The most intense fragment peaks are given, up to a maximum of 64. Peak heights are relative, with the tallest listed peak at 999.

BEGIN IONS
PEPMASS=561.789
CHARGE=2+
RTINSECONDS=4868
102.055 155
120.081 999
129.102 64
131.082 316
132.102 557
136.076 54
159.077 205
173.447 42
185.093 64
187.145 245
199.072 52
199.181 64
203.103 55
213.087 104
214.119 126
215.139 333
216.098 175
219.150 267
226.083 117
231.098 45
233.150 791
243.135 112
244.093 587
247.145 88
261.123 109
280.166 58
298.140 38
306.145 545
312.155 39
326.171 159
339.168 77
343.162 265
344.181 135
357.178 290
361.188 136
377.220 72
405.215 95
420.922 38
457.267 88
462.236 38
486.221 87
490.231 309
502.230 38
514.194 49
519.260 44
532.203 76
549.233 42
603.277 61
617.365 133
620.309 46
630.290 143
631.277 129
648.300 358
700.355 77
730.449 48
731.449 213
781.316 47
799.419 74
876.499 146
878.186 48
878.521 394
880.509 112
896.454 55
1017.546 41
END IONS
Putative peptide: SAFVNEIETI
Confidence: near certain
Theoretical neutral mass: 1121.5605 Da
Explained intensity: 76%
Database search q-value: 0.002
Source protein: Utrophin (UTRN, P46939)
Taxon: Homo sapiens
Interpreted peaks: 102.055 -> imm. E, 120.081 -> imm. F, 131.082 -> a2, 132.102 -> y1, 159.077 -> b2, 203.103 -> int(ET-CO), 213.087 -> int(ET-H2O), 214.119 -> int(VN), 215.139 -> y2-H2O, 216.098 -> int(NE-CO), 219.150 -> int(FV-CO), 226.083 -> int(NE-H2O), 231.098 -> int(ET), 233.150 -> y2, 243.135 -> int(EI), 244.093 -> int(NE), 247.145 -> int(FV), 306.145 -> b3, 339.168 -> int(NEI-H2O), 343.162 -> int(VNE), 344.181 -> y3-H2O, 357.178 -> int(NEI), 361.188 -> int(FVN), 377.220 -> a4, 405.215 -> b4, 457.267 -> y4-H2O, 486.221 -> int(NEIE), 490.231 -> int(FVNE), 502.230 -> b5-NH3, 519.260 -> b5, 620.309 -> a6, 630.290 -> b6-H2O, 631.277 -> b6-NH3, 648.300 -> b6, 700.355 -> y6-H2O, 799.419 -> y7-H2O

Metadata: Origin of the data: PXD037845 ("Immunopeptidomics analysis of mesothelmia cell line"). Taxon: Homo sapiens. No enzymatic digestion preceded the measurement of these peptides. These spectra were measured on Orbitrap Fusion.